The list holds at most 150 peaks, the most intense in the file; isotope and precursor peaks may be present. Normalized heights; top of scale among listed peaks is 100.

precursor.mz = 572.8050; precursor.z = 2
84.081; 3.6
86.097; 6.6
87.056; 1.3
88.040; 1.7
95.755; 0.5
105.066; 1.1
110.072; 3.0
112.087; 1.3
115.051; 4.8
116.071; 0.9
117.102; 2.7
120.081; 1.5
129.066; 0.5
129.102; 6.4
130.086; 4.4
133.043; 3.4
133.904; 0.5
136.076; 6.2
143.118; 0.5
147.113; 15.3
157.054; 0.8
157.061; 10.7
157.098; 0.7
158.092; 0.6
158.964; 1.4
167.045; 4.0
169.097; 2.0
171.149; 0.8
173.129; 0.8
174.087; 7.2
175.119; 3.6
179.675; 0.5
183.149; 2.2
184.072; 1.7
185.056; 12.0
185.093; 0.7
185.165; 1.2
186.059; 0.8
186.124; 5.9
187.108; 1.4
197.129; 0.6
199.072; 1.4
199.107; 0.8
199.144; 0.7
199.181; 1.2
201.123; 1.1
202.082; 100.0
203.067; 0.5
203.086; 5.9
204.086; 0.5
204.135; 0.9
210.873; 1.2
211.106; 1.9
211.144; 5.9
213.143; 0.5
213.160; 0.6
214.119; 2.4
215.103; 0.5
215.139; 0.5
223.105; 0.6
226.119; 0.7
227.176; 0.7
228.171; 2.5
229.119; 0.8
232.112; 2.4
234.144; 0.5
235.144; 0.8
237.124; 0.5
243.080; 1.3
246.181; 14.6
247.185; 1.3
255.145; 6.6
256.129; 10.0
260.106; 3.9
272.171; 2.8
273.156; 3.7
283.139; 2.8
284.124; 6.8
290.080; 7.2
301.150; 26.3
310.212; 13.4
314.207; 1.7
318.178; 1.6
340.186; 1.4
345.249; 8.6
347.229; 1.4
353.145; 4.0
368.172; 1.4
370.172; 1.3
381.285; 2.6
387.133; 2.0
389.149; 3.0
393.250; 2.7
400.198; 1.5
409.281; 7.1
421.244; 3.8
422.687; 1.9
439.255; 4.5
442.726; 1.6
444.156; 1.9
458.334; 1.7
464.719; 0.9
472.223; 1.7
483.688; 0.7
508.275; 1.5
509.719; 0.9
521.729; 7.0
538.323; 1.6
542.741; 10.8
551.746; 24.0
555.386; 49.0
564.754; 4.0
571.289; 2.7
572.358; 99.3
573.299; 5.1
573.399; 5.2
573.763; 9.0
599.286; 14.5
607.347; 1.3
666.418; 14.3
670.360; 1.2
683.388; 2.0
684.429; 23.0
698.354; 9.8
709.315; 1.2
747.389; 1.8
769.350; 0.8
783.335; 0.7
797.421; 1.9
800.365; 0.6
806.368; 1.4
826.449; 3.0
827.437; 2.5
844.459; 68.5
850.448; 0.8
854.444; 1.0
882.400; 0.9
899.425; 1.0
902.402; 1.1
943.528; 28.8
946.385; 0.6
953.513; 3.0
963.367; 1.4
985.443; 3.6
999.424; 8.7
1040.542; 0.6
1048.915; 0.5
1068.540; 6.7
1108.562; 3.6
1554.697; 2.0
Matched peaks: y1 = 147.113 | y2 = 246.181 | y3 = 345.249 | y4 = 508.275 | b2 = 201.123 | b7 = 800.365 | b8 = 899.425 | y1-H2O = 129.102 | y1-NH3 = 130.086 | y2-H2O = 228.171 | y9-NH3 = 1040.542 | a2 = 173.129 | immonium K-NH3 = 84.081 | immonium L/I = 86.097 | immonium D = 88.040 | immonium H = 110.072 | y2 iso1 = 247.185
Best match: SIHDAIM(+31.99)VVK
Assignment confidence: less likely, 30%
Also possible: none close
Measured neutral mass: 1143.595 Da

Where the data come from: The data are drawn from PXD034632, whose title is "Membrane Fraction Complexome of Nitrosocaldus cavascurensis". Sample: Candidatus Nitrosocaldus cavascurensis. Experimental condition: material: cell membrane fraction; medium: freshwater medium with 1 mM ammonium chloride and 1 mM pyruvate; setting: bioreactor batch culture at 68 °C, pH 7.0; extract: n-dodecyl-beta-D-maltoside solubilized membrane proteins, blue-native PAGE gel bands. Digestion: trypsin. Spectrometer: Q Exactive HF. These are deconvoluted peaks, so an ion of higher charge, the precursor included, can appear at its 1+ m/z.